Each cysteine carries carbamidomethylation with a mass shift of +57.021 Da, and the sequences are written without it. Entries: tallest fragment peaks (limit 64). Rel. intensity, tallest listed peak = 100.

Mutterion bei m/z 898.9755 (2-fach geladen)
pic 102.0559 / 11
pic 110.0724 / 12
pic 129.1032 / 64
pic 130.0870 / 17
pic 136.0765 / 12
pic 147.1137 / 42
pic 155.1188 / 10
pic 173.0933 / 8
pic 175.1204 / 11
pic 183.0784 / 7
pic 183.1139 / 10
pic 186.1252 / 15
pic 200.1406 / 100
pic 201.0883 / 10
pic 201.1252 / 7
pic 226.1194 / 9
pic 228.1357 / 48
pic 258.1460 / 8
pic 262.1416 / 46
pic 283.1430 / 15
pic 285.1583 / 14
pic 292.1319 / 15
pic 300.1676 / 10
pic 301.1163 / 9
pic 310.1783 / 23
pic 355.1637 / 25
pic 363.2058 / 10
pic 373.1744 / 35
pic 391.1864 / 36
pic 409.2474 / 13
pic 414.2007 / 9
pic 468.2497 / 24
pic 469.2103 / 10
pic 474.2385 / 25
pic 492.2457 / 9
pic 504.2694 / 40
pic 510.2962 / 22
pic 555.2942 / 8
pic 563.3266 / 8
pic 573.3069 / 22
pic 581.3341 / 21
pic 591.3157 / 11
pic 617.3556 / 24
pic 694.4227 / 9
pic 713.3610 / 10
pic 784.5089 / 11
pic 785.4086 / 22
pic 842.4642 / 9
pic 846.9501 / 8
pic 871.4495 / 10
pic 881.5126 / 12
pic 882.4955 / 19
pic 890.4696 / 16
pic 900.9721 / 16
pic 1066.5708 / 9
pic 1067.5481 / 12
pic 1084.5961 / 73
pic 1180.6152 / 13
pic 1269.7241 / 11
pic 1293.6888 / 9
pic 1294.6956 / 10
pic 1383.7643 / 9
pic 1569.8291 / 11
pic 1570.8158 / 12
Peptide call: NIGENGKPEQIIIEDK
Est. probability: 99%
Mods: none
Chemical formula: C77H129N21O28
Theoretical neutral mass: 1795.9316 Da
Precursor error: +2.7 ppm
Share of listed intensity explained: 66%
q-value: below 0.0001
Source protein: Genetic interactor of prohibitin 7, mitochondrial (CAALFM_C703880CA, A0A1D8PRH4)
Position in protein: 241-256
Protein's organism: Candida albicans
Residues the ladder does not order: N1-I2, G6-K7, P8-I11
Explained peaks:
  102.0559 imm E
  129.1032 y1-H2O
  130.0870 y1-NH3
  147.1137 y1
  186.1252 GK internal
  200.1406 a2
  228.1357 b2
  262.1416 y2
  285.1583 b3
  300.1676 NGK internal
  301.1163 GEN internal
  355.1637 PEQ internal
  373.1744 y3-H2O
  391.1864 y3
  414.2007 b4
  468.2497 PEQI internal
  504.2694 y4
  581.3341 PEQII internal
  617.3556 y5
  694.4227 PEQIII internal
  713.3610 b7
  785.4086 y14^2
  890.4696 prec-NH3^2
  1084.5961 y9
  1180.6152 b11
  1269.7241 y11
  1293.6888 b12
  1294.6956 b12 isotope
  1383.7643 y12
  1569.8291 y14

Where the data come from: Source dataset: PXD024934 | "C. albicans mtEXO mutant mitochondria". Species of origin: Candida albicans. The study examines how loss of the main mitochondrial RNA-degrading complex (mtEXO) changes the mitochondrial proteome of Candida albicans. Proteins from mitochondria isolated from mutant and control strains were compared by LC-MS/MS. Sample conditions: material: isolated mitochondria; extract: FASP trypsin digest. Proteins were digested with trypsin. Spectra from LTQ Orbitrap Elite, fragmentation method HCD.